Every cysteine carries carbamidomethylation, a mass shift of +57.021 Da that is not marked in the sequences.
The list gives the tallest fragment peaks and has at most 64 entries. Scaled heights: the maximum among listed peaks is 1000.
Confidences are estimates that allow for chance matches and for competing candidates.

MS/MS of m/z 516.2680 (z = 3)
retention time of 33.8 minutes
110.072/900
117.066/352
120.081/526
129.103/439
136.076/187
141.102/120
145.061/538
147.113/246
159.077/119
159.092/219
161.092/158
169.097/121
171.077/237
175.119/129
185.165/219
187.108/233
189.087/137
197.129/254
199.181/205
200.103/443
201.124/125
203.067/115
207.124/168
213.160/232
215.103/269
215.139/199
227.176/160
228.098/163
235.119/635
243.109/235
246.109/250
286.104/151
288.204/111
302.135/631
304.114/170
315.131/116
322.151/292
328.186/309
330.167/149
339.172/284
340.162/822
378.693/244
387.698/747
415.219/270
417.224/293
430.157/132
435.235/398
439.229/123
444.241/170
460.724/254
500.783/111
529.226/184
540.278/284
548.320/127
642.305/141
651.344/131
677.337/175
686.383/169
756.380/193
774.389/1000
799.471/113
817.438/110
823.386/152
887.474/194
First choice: SGTSDVILPHTVPHS
Match confidence: 0.99
Other contenders: none close
Mods: none
Backbone bonds with an ion: 10 of 14
Protein match: DELTA-actitoxin-Afr1c (A0A515MEN7)
Residues: 54-68
Neutral mass: 1545.782 Da
Specificity: one end was not made by the enzyme
Ions assigned: 110.072 imm. H, 117.066 a2, 145.061 b2, 159.077 int. GT, 161.092 int. TS-CO, 171.077 int. TS-H2O, 185.165 int. VI-CO, 187.108 int. DV-CO, 189.087 int. TS, 197.129 int. VP, 199.181 int. IL-CO, 201.124 int. TV, 203.067 int. SD, 207.124 int. PH-CO, 213.160 int. VI, 215.103 int. DV, 227.176 int. IL, 228.098 b3-H2O, 235.119 int. PH, 243.109 y2, 246.109 b3, 286.104 int. TSD-H2O, 302.135 int. SDV, 304.114 int. TSD, 315.131 b4-H2O, 322.151 y3-H2O, 328.186 int. DVI, 330.167 y6-H2O²⁺, 339.172 y6²⁺, 340.162 y3, 378.693 y7-H2O²⁺, 387.698 y7²⁺, 415.219 int. SDVI, 430.157 b5-H2O, 435.235 y8-H2O²⁺, 439.229 y4, 444.241 y8²⁺, 500.783 y9²⁺, 529.226 b6-H2O, 540.278 y5, 642.305 b7-H2O, 651.344 y12²⁺, 677.337 y6, 756.380 y7-H2O, 774.389 y7, 887.474 y8

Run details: Species sampled: Actinia fragacea. Sample details: extract: SDT buffer protein extract, trypsin digest. Digestion was done with trypsin. Instrument = Q Exactive HF; fragmentation = HCD.